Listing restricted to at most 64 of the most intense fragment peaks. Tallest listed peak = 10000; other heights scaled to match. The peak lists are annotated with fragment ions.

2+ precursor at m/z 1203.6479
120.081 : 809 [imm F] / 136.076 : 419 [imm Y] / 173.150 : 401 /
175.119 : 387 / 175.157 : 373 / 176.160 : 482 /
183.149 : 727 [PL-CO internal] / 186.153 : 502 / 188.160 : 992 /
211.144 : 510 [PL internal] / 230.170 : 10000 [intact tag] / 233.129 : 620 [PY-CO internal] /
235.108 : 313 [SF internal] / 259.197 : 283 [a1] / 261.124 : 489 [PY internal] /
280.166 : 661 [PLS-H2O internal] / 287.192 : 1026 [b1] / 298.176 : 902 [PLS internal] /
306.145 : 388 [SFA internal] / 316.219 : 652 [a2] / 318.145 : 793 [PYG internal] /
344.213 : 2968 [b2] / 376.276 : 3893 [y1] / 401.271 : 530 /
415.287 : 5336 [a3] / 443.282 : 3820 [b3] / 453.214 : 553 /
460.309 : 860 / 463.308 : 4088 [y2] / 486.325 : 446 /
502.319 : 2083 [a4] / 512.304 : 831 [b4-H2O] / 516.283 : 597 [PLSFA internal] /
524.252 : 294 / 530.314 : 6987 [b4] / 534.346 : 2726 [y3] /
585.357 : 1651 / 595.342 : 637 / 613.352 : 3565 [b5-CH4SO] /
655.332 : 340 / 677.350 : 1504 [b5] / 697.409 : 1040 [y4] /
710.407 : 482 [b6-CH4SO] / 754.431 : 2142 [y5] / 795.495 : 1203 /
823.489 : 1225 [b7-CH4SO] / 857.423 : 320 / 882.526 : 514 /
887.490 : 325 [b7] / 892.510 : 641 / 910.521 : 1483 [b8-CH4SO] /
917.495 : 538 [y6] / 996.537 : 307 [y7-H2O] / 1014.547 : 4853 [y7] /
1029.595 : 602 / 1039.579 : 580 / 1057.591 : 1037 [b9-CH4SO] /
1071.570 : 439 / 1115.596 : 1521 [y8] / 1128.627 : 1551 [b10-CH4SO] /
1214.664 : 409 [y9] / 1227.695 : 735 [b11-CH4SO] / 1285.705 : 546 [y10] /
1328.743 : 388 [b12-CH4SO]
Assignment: [TMT6plex]-GGVSM[Oxidation]PLSFAVTPYGYASK[TMT6plex] (99%)
Chemical formula: C105[13C]8H174N22[15N]2O31S | Monoisotopic mass: 2405.2707 Da | Mass error: +4.4 ppm | Intensity explained: 86% | Cleavages seen: 16 of 18 | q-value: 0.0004 | Measured neutral mass: 2405.281 Da | Stretches of unproven order: P6-L7, S8-F9

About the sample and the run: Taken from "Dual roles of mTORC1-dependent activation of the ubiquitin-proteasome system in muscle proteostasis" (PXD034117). Taxonomy: Mus musculus. Experimental condition: material: skeletal muscle. Protein cleavage by trypsin. The peptides were measured on Q Exactive HF.